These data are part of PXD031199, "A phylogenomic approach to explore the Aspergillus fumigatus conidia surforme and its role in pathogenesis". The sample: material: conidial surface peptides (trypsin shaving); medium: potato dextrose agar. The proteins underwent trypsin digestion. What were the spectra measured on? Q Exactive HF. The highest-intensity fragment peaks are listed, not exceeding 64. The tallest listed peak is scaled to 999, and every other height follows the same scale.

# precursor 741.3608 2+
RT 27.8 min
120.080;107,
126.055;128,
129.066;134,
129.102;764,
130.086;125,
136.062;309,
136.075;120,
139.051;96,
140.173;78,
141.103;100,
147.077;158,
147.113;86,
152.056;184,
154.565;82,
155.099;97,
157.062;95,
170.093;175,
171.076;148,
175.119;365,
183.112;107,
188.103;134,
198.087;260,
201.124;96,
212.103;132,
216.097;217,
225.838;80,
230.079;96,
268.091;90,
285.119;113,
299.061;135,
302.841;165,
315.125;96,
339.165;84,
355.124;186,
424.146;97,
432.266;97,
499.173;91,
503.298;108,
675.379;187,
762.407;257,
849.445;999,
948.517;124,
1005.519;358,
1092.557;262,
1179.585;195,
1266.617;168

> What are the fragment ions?
m/z 175.119: y1 +R
m/z 503.298: y5
m/z 675.379: y7 +AT
m/z 762.407: y8 +S
m/z 849.445: y9 +S
m/z 948.517: y10 +V
m/z 1005.519: y11 +G
m/z 1092.557: y12 +S
m/z 1179.585: y13 +S
m/z 1266.617: y14 +S
m/z 216.097: b2 +QS
m/z 198.087: b2-H2O
m/z 285.119: b3-H2O
m/z 188.103: a2
m/z 129.066: internal AG
m/z 183.112: internal IS-H2O
m/z 201.124: internal IS

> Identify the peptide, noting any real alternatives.
1. QSSSSGVSSATAGISR [99%]